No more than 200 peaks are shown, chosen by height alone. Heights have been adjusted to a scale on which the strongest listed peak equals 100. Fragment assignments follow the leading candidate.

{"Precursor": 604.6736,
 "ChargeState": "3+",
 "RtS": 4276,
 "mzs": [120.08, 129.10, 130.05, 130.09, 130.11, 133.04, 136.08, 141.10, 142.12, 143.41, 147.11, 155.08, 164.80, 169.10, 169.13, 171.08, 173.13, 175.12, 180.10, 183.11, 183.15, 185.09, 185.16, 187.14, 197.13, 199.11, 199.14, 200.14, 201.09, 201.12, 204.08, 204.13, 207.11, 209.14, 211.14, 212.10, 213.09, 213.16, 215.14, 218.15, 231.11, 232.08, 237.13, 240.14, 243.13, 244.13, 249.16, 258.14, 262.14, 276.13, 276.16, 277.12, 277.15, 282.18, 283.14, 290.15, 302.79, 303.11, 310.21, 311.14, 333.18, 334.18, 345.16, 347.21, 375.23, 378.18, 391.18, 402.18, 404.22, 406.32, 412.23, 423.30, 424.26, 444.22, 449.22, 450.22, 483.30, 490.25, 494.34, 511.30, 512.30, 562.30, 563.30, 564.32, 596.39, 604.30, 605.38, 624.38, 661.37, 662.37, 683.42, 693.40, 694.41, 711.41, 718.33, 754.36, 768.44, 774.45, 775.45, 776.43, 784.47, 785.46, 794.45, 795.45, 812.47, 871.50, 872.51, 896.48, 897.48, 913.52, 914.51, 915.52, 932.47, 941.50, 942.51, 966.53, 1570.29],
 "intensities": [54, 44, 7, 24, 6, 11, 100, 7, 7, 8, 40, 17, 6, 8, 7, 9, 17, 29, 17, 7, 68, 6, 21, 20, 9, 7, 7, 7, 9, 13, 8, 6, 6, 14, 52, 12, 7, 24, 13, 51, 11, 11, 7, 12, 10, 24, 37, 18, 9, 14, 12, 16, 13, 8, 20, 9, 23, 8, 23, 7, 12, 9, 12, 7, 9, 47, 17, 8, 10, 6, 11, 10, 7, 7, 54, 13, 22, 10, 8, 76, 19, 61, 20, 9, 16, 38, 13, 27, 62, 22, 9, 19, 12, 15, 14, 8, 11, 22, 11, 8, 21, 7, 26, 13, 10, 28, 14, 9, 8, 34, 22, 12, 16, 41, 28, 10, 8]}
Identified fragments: 129.10 y1-H2O, 130.09 y1-NH3, 130.11 y1-H2O M+1, 133.04 immonium C(cam), 147.11 y1, 200.14 y2-H2O, 201.12 y2-NH3, 218.15 y2, 237.13 b2-NH3, 240.14 internal GTV-H2O, 258.14 internal GTV, 303.11 internal AC[Carbamidomethyl]A, 310.21 internal PLV, 345.16 internal IAC[Carbamidomethyl], 347.21 b7-H2O++, 378.18 y3, 412.23 b4, 423.30 internal PLVI, 449.22 y4, 450.22 y4 M+1, 483.30 a5, 511.30 b5, 512.30 b5 M+1, 562.30 y5, 563.30 y5 M+1, 596.39 a6, 624.38 b6, 661.37 y6, 662.37 y6 M+1, 683.42 a7, 693.40 b7-H2O, 694.41 b7-H2O M+1, 711.41 b7, 774.45 y7, 775.45 y7 M+1, 784.47 a8, 794.45 b8-H2O, 795.45 b8-H2O M+1, 812.47 b8, 871.50 y8, 872.51 y8 M+1, 913.52 a9, 941.50 b9, 942.51 b9 M+1
Candidates:
  RPGTVISTEPLVIAC[Carbamidomethyl]AK, 0.99
Modified residues: carbamidomethylation on C15
Monoisotopic mass: 1810.9975 Da
Precursor mass error: +0.8 ppm
Bond coverage: 13 of 16
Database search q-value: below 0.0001
Protein's organism: Proteus mirabilis
Neutral mass: 1810.999 Da
Residues the ladder does not order: R1-T4

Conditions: The study covers Candida albicans and Proteus mirabilis HI4320. The sample: strain: HI4320; medium: KBM cell culture medium; treatment: none (unconditioned medium); time: 5 h. Digestion protease: trypsin. Acquisition instrument: Q Exactive HF.